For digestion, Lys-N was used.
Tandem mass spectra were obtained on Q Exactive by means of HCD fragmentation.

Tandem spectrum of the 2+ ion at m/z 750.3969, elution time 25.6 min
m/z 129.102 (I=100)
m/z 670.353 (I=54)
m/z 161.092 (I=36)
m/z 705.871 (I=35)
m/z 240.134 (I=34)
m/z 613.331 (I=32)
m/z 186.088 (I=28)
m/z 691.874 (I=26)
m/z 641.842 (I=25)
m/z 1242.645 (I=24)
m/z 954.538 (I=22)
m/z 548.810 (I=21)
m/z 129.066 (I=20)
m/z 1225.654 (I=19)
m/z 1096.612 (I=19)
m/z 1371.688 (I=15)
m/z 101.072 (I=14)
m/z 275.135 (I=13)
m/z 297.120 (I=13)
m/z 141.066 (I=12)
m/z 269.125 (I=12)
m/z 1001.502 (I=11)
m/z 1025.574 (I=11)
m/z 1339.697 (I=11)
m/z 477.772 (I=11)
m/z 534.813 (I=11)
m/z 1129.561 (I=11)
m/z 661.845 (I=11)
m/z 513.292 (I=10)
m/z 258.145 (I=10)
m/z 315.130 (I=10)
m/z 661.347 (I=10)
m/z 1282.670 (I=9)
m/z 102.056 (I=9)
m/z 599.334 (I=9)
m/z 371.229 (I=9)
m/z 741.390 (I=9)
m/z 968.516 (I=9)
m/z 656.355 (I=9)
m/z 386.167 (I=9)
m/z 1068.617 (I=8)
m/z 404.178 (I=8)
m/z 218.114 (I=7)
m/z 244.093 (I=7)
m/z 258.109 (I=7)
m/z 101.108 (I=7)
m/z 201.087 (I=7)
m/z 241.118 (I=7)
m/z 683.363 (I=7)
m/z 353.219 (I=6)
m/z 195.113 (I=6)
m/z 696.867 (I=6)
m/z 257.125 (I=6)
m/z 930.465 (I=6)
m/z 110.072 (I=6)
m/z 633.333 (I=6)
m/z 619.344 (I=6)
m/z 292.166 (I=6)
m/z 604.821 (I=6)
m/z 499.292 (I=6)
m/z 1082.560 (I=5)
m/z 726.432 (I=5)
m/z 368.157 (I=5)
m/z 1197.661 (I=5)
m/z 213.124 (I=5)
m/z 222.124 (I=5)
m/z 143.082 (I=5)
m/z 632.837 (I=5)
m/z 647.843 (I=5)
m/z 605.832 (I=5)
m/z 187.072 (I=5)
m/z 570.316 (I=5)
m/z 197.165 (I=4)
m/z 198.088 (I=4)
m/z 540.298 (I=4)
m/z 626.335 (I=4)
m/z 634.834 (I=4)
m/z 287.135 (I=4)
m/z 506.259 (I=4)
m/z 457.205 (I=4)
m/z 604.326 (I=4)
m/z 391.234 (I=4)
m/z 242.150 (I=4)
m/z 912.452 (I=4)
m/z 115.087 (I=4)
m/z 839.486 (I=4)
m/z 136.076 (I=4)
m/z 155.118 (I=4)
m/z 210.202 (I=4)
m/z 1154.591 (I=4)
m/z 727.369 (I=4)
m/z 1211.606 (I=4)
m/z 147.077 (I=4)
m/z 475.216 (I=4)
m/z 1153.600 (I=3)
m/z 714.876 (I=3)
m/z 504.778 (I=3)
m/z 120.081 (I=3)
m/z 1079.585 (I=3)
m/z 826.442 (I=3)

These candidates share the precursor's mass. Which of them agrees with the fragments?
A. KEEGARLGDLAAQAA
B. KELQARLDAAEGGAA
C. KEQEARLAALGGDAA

The answer is KELQARLDAAEGGAA, option B.

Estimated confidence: 0.99
Marked peaks:
101.072 immonium Q
101.108 a1
102.056 immonium E
129.066 internal-GA
143.082 y2-H2O
161.092 y2
186.088 internal-GGA
187.072 internal-DA
201.087 internal-AE
218.114 y3
240.134 b2-H2O
241.118 b2-NH3
242.150 internal-LQ
244.093 internal-EGG
257.125 y4-H2O
258.109 internal-DAA
258.145 b2
275.135 y4
315.130 internal-AEGG
353.219 b3-H2O
371.229 b3
386.167 y5-H2O
404.178 y5
457.205 y6-H2O
475.216 y6
477.772 b8++
499.292 b4
504.778 b9-NH3++
513.292 b9++
540.298 b10-NH3++
548.810 b10++
604.326 b11-H2O++
604.821 b11-NH3++
613.331 b11++
632.837 b12-H2O++
633.333 b12-NH3++
641.842 b12++
661.347 b13-H2O++
661.845 b13-NH3++
670.353 b13++
696.867 b14-H2O++
705.871 b14++
726.432 b6
741.390 precursor-H2O++
912.452 y10-H2O
930.465 y10
954.538 b8
1001.502 y11
1025.574 b9
1068.617 a10
1079.585 b10-NH3
1096.612 b10
1129.561 y12
1197.661 a11
1225.654 b11
1242.645 y13
1282.670 b12
1339.697 b13
1371.688 y14